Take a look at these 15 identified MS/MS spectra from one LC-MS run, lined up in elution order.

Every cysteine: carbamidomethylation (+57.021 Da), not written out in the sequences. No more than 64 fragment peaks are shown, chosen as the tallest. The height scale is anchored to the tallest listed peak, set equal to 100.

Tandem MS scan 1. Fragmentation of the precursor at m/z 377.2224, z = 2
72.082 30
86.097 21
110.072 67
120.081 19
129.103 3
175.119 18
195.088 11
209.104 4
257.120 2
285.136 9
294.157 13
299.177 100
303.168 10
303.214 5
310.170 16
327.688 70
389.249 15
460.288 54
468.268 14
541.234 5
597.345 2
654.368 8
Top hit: VGHATLR
Certainty: near certain, 99%
Modifications: none
Theoretical neutral mass: 752.4293 Da
Error: +1.2 ppm
Explained intensity: 84%
Organism: Pseudomonas putida
Peak annotations: 299.18: y5++; 327.69: y6++; 110.07: Imm-H; 460.29: y4; 72.08: Imm-V; 86.10: Imm-L/I; 175.12: y1; 389.25: y3; 294.16: b3; 195.09: internal-GH; 654.37: y6; 209.10: internal-HA; 129.10: a2; 597.35: y5

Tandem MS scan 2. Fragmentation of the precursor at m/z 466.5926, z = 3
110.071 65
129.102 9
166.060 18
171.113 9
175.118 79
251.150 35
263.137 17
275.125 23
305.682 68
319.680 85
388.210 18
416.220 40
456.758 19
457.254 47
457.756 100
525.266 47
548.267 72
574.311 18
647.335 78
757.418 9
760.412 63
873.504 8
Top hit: IHHHLLVGENTK
Certainty: near certain, 99%
Modifications: none
Theoretical neutral mass: 1396.7575 Da
Error: -1.1 ppm
Explained intensity: 58%
Organism: Pseudomonas putida
Peak annotations: 319.68: b5++; 647.34: y6; 548.27: y5; 110.07: Imm-H; 760.41: y7; 525.27: b4; 251.15: b2; 275.13: internal-HH; 574.31: y10++; 388.21: b3; 263.14: b4++; 129.10: y1-H2O; 873.50: y8

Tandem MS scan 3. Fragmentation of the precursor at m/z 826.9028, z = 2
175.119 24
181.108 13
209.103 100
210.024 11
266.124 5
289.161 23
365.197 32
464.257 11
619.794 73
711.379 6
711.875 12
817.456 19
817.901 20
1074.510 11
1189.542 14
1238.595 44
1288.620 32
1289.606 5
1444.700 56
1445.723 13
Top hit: HAGVVDAEATIANDNR
Certainty: very likely, 90%
Modifications: none
Theoretical neutral mass: 1651.7914 Da
Error: -0.2 ppm
Explained intensity: 65%
Organism: Pseudomonas putida
Peak annotations: 209.10: b2; 1444.70: y14; 365.20: b4; 1288.62: y12; 175.12: y1; 289.16: y2; 817.90: prec-H2O++; 1189.54: y11; 181.11: a2; 1074.51: y10; 464.26: b5; 266.12: b3

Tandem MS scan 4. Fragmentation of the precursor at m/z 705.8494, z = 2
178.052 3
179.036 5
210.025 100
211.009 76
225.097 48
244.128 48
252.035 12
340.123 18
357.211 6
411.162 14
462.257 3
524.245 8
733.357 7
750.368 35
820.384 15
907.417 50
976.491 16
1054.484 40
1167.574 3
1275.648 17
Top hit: SGVLFSSSQGQASR
Certainty: very likely, 90%
Modifications: none
Theoretical neutral mass: 1409.6899 Da
Error: -4.0 ppm
Explained intensity: 32%
Organism: Pseudomonas putida
Peak annotations: 907.42: y9; 244.13: b3; 1054.48: y10; 820.38: y8; 733.36: y7; 357.21: b4; 1167.57: y11

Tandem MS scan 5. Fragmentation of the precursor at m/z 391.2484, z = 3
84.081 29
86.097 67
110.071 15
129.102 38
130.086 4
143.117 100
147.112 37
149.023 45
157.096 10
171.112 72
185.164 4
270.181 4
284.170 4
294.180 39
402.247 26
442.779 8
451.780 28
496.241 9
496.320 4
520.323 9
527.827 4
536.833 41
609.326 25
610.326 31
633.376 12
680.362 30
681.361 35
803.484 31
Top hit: VGLVGLHIVHK
Certainty: near certain, 99%
Modifications: none
Theoretical neutral mass: 1170.7237 Da
Error: -0.3 ppm
Explained intensity: 69%
Organism: Pseudomonas putida
Peak annotations: 143.12: internal-GL-CO; 171.11: internal-GL; 86.10: Imm-L/I; 536.83: y10++; 129.10: a2; 147.11: y1; 803.48: y7; 84.08: Imm-K-NH3; 451.78: y8++; 402.25: y7++; 110.07: Imm-H; 633.38: y5; 157.10: b2; 130.09: y1-NH3; 284.17: y2; 496.32: y4; 270.18: b3

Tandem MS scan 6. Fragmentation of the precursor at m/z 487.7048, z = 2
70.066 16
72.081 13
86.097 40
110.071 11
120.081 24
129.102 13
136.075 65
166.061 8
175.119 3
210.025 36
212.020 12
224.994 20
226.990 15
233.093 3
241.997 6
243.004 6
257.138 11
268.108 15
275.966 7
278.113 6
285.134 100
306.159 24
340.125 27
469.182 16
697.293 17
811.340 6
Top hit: YNFEDMR
Certainty: near certain, 98%
Modifications: none
Theoretical neutral mass: 973.3964 Da
Error: -1.4 ppm
Explained intensity: 28%
Organism: Pseudomonas putida
Peak annotations: 136.08: Imm-Y; 120.08: Imm-F; 306.16: y2; 697.29: y5; 278.11: b2; 811.34: y6; 175.12: y1

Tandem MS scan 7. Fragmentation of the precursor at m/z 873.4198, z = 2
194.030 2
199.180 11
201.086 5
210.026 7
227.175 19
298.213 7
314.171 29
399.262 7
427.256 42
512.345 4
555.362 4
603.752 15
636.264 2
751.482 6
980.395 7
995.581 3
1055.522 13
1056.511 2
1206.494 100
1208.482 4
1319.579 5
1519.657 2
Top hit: ILAELPEGTADECAEK
Certainty: very likely, 90%
Modifications: only the fixed ones
Theoretical neutral mass: 1744.8189 Da
Error: +3.5 ppm
Explained intensity: 85%
Organism: Pseudomonas putida
Peak annotations: 1206.49: y11; 427.26: b4; 314.17: internal-LAE; 227.18: b2; 603.75: y11++; 199.18: a2; 399.26: a4; 298.21: b3; 980.40: y9; 201.09: internal-AE; 1319.58: y12; 1519.66: y14; 636.26: y5

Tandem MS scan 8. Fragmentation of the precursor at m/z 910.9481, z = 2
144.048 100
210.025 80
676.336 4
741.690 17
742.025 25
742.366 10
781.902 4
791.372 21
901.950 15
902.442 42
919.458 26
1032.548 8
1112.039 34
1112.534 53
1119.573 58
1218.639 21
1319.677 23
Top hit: NGSGWTVSIKDVNSGGSR
Certainty: very likely, 90%
Modifications: none
Theoretical neutral mass: 1819.8813 Da
Error: +0.2 ppm
Explained intensity: 41%
Organism: Pseudomonas putida
Peak annotations: 1119.57: y11; 902.44: b9; 919.46: y9; 1319.68: y13; 791.37: y8; 1218.64: y12; 901.95: prec-H2O++; 1032.55: y10; 676.34: y7; 781.90: y15++

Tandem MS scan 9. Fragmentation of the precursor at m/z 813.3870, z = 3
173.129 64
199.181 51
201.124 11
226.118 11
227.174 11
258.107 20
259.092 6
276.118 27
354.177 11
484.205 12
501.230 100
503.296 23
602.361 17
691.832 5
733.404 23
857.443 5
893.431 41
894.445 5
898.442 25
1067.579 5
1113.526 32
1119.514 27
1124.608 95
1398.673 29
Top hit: TVDGLKTGHTDEAGYCMVASAVR
Certainty: very likely, 90%
Modifications: only the fixed ones
Theoretical neutral mass: 2437.1366 Da
Error: +1.1 ppm
Explained intensity: 40%
Organism: Pseudomonas putida
Peak annotations: 173.13: a2; 893.43: y8; 1113.53: y10; 1119.51: y21++; 503.30: y5; 733.40: y7; 258.11: internal-EAG; 602.36: y6; 201.12: b2; 691.83: b14++

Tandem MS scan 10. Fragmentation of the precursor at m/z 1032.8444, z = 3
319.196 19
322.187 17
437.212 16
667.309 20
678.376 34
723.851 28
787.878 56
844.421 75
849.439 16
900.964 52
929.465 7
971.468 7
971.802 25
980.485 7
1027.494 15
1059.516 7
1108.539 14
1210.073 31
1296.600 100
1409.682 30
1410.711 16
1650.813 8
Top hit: LAHDGDSKDGSIHIQLLGMQMGNPYVATK
Certainty: very likely, 90%
Modifications: none
Theoretical neutral mass: 3095.5168 Da
Error: -1.8 ppm
Explained intensity: 94%
Organism: Pseudomonas putida
Peak annotations: 1296.60: y12; 844.42: b16++; 787.88: b15++; 900.96: b17++; 678.38: y6; 1210.07: b23++; 1409.68: y13; 723.85: b14++; 971.80: y27+++ isotope; 667.31: b13++; 319.20: y3; 322.19: b3; 437.21: b4; 849.44: y8; 1108.54: y10; 1650.81: y15; 971.47: y27+++; 929.47: b18++; 980.49: y9

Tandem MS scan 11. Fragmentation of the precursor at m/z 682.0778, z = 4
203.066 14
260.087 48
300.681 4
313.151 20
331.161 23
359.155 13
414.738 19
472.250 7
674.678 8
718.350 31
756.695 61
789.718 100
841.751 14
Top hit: SDGVVDMSMLEFSIRDDLDRTAPR
Certainty: very likely, 90%
Modifications: none
Theoretical neutral mass: 2724.2847 Da
Error: -1.0 ppm
Explained intensity: 94%
Organism: Pseudomonas putida
Peak annotations: 789.72: y20+++; 756.70: y19+++; 260.09: b3; 718.35: y18+++; 331.16: a4; 414.74: y7++; 203.07: b2; 841.75: y22+++; 359.16: b4; 674.68: y17+++; 472.25: y8++; 300.68: y5++

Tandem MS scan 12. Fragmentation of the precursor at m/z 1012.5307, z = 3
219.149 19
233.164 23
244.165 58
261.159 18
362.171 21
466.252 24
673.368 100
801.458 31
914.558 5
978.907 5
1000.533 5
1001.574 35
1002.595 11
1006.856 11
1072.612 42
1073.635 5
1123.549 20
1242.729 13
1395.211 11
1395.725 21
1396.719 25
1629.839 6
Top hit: VFDFDETIRPETTLEGLASLKPAFNPK
Certainty: very likely, 90%
Modifications: none
Theoretical neutral mass: 3034.5652 Da
Error: +1.7 ppm
Explained intensity: 77%
Organism: Pseudomonas putida
Peak annotations: 673.37: y6; 244.17: y2; 1072.61: y10; 1001.57: y9; 801.46: y7; 1396.72: b25++; 362.17: b3; 1123.55: b9; 219.15: a2; 1242.73: y12; 1395.21: y25++; 1006.86: prec-NH3+++; 914.56: y8

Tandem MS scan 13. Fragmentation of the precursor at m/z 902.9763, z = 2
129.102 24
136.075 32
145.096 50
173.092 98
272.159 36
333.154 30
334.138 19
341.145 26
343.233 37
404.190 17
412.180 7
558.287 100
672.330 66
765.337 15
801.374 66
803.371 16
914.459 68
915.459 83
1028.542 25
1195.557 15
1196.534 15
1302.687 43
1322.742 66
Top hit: AFNAVDFDDLILQPVK
Certainty: very likely, 90%
Modifications: none
Theoretical neutral mass: 1803.9407 Da
Error: -1.5 ppm
Explained intensity: 16%
Organism: Pseudomonas putida
Peak annotations: 1302.69: y11; 343.23: y3; 333.15: b3; 129.10: y1-H2O; 404.19: b4

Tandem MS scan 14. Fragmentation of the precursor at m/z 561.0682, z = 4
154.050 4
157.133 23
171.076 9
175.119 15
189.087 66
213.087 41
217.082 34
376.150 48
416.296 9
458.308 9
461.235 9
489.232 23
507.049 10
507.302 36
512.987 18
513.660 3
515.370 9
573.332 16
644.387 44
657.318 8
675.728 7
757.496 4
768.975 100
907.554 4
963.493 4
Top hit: SEPDYLPALQKELLEVIRK
Certainty: very likely, 90%
Modifications: none
Theoretical neutral mass: 2240.2416 Da
Error: +0.9 ppm
Explained intensity: 67%
Organism: Pseudomonas putida
Peak annotations: 768.98: y13++; 189.09: a2; 376.15: internal-PDY; 213.09: internal-PD; 217.08: b2; 489.23: internal-PDYL; 512.99: y13+++; 507.05: y17++++; 416.30: y3; 515.37: y4; 675.73: y17+++; 757.50: y6

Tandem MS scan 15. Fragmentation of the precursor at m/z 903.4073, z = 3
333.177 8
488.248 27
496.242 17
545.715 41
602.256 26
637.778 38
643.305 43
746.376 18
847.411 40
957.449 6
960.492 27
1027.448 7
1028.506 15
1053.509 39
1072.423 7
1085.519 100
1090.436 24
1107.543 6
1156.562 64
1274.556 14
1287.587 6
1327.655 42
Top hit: EQMNEQMQALAFMAGANSIFYGEK
Certainty: very likely, 90%
Modifications: none
Theoretical neutral mass: 2707.2080 Da
Error: -2.9 ppm
Explained intensity: 49%
Organism: Pseudomonas putida
Peak annotations: 1085.52: y10; 1156.56: y11; 643.31: y5; 1090.44: b9; 496.24: y4; 1028.51: y9; 1274.56: b11; 333.18: y3; 1072.42: b9-H2O; 1287.59: y12; 957.45: y8

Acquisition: Sample organism: Pseudomonas putida KT2440. Sample details: strain: PaW85 (KT2440 isogenic); material: whole cells; genotype: wild type; medium: M9 glucose + casamino acids; time: mid-log phase. Digested with trypsin. Data were collected on LTQ Orbitrap XL.